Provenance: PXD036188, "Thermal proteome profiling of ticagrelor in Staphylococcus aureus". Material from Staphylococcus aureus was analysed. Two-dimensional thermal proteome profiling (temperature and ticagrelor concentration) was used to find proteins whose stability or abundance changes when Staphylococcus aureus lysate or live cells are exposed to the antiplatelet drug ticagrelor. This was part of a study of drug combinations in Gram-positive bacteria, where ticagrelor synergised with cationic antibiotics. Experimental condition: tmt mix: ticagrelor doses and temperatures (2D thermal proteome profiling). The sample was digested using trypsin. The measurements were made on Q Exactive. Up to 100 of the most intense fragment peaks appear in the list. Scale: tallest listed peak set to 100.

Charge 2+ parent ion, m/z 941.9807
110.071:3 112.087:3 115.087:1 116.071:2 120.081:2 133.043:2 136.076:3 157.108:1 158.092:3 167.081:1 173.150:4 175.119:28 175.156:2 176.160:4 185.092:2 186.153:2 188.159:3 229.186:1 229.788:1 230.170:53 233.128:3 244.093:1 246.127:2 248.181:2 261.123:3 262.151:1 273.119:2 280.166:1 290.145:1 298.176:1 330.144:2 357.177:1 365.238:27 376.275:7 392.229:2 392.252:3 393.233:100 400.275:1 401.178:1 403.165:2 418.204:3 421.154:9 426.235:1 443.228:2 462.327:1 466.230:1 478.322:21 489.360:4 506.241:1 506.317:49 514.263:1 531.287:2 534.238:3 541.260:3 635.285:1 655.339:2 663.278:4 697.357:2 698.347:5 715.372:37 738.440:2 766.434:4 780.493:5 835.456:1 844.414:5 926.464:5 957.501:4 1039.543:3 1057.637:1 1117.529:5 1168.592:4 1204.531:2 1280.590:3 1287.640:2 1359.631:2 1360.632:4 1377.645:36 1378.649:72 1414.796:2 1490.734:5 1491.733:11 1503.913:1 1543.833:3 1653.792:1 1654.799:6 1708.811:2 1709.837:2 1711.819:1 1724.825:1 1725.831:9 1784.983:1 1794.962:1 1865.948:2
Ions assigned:
y1 +R 175.119
y2 +D 290.145
y4 +GA 418.204
y5 +L 531.287
y7 +PS 715.372
y8 +E 844.414
y9 +I 957.501
y10 +C[Carbamidomethyl] 1117.529
y11 +Y 1280.590
y12 +P 1377.645
y13 +I 1490.734
b1 +[TMT6plex]-Y 393.233
b2 +I 506.317
b4 +PY 766.434
b5 +C[Carbamidomethyl] 926.464
b6 +I 1039.543
b7 +E 1168.592
y1-18 157.108
y1-17 158.092
y2-17 273.119
y4-17 401.178
y5-17 514.263
y7-18 697.357
y7-17 698.347
y12-18 1359.631
a1 365.238
a2 478.322
a4 738.440
int(PS-18) 167.081
int(PS) 185.092
int(PY-28) 233.128
int(GAD) 244.093
int(PY) 261.123
int(PSL-18) 280.166
int(PSL) 298.176
int(LGAD) 357.177
int(C[Carbamidomethyl]IE) 403.165
int(PYC[Carbamidomethyl]) 421.154
int(PSLGA) 426.235
int(IPYC[Carbamidomethyl]) 534.238
int(PSLGAD) 541.260
int(PYC[Carbamidomethyl]IE) 663.278
imm. R-17 112.087
imm. C(cam) 133.043
imm. Y 136.076
whole tag 230.170
Best hit: [TMT6plex]-YIPYC[Carbamidomethyl]IEPSLGADR (confidence 99%)
Error: -1.6 ppm
Share of listed intensity explained: 70%